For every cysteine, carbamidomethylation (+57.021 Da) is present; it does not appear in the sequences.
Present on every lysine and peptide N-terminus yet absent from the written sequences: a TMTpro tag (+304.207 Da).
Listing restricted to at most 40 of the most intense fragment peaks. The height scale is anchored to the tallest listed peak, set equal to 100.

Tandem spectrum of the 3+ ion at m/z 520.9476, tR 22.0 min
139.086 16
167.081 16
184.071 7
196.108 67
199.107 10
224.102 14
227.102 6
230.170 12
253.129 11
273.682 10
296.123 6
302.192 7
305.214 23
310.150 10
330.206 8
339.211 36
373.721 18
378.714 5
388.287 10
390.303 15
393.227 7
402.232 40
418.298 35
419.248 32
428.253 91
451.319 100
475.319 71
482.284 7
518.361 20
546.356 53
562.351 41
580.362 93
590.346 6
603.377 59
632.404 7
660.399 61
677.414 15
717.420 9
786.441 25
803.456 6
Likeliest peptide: LGAGGGS[+79.9663]PEK
Est. probability: 99%
Intensity explained: 69%
Backbone bonds with an ion: 9 of 9
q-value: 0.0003
Protein's organism: Homo sapiens
Measured neutral mass: 1559.821 Da
Order not fixed by the main ion series: none
Ions assigned:
451.319,y1
580.362,y2
677.414,y3
339.211,y3(2+)
418.298,b1
475.319,b2
546.356,b3
603.377,b4
660.399,b5
717.420,b6
562.351,y2-H2O
330.206,y3-H2O(2+)
373.721,y4-H3PO4(2+)
803.456,y5-H3PO4
402.232,y5-H3PO4(2+)
786.441,b7-H3PO4
390.303,a1
518.361,a3
632.404,a5
199.107,int(PE-CO)
227.102,int(PE)
305.214,whole tag

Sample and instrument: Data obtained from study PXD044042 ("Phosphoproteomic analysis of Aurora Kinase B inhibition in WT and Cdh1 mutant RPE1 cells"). Species sampled: Homo sapiens. Sample details: strain: RPE1; material: cells; tmt mix: wild type and Cdh1 mutant, barasertib and untreated. enzyme=trypsin. The fragmentation method was HCD, and the measurements were made on Orbitrap Eclipse.